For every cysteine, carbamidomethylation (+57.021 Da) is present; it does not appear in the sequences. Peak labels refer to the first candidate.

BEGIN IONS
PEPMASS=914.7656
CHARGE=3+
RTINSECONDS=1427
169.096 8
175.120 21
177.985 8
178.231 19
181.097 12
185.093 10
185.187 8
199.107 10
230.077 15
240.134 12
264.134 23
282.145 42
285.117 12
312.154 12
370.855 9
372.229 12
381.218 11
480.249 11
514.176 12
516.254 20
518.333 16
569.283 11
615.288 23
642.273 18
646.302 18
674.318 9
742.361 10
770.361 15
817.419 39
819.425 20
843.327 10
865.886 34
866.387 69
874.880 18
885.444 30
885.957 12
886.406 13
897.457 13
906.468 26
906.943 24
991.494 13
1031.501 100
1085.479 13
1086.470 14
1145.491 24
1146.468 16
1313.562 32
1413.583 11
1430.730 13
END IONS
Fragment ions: 518.333 -> y_4 | 819.425 -> y_7 | 1031.501 -> y_9 | 516.254 -> y_9²⁺ | 906.468 -> y_17²⁺ | 230.077 -> b_3 | 1145.491 -> b_11 | 1313.562 -> b_13 | 372.229 -> y_3-H2O | 742.361 -> y_14-NH3²⁺ | 897.457 -> y_17-H2O²⁺ | 312.154 -> internal PVD | 480.249 -> internal PVDPA | 514.176 -> internal PDGEN[+0.9840] | 642.273 -> internal PDGEN[+0.9840]K
ID: GGDMSEEKPVDPAPTTVPDGEN[+0.9840]KKDK
Assignment confidence: very likely
Modified residues: deamidation on N22
Mass error: +1.7 ppm
Cleavages seen: 7 of 25
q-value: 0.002
From protein: Thioredoxin-related transmembrane protein 2 (Tmx2, Q9D710)
Measured neutral mass: 2741.275 Da

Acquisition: Source species: Mus musculus. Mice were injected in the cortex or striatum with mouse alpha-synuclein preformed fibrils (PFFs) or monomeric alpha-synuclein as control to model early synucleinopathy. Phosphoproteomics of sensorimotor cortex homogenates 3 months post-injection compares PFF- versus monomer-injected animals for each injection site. The sample: strain: C57; material: sensorimotor cortex homogenate; treatment: alpha-synuclein preformed fibrils; time: 3 months post-injection; extract: phosphopeptide enrichment (PolyMAC). enzyme=trypsin. Mass spectrometer: Orbitrap Fusion Lumos. Fragmentation method: HCD.